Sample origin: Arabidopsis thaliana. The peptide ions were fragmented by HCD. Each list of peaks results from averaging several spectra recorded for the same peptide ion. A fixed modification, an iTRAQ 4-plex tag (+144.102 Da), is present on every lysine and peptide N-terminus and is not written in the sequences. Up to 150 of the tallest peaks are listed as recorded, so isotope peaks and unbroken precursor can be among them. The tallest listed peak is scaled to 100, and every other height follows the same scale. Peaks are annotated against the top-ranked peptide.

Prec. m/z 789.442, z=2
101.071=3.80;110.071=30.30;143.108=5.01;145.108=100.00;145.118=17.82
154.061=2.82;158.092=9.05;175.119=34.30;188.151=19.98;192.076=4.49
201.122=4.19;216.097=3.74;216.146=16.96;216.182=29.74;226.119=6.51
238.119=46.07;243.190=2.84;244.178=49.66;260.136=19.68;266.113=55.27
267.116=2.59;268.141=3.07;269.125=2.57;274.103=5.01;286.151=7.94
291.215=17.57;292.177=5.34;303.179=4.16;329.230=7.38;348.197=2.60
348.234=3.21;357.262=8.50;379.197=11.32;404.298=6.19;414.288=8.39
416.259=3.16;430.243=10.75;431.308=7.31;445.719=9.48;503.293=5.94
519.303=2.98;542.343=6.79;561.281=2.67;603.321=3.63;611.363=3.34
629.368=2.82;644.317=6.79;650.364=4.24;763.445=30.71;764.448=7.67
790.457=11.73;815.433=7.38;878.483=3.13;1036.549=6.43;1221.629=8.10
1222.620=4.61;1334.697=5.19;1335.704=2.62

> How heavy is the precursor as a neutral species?
From (m/z − 1.00728) × 2 we get 1576.869 Da.

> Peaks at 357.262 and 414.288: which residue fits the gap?
The difference is 57.026, which corresponds to glycine (G), residue mass 57.021.

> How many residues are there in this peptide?
Its length is 13 residues.

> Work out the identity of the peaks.
imm Q at 101.07, intact tag at 145.11, y1-17 at 158.09, y1 at 175.12, a1 at 216.18, b1 at 244.18, int. SAD at 274.10, y2-17 at 286.15, y2 at 303.18, int. LFS at 348.20, b2 at 357.26, b3 at 414.29, y3 at 416.26, y4 at 503.29, b4 at 542.34, b5-18 at 611.36, b5 at 629.37, y5 at 650.36, y6 at 763.45, y6 isotope at 764.45, b7 at 815.43, y7 at 878.48, y9 at 1036.55, y11 at 1221.63, y11 isotope at 1222.62, y12 at 1334.70, y12 isotope at 1335.70

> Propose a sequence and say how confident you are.
VIGQSADLFSLQR
Certainty: near certain, 99%
Could also be: -

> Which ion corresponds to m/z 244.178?
At m/z 244.178 the ion is b1, which denotes the first residue (V), charge 1+.

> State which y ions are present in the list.
y1, y2, y3, y4, y5, y6, y7, y9, y11 and y12.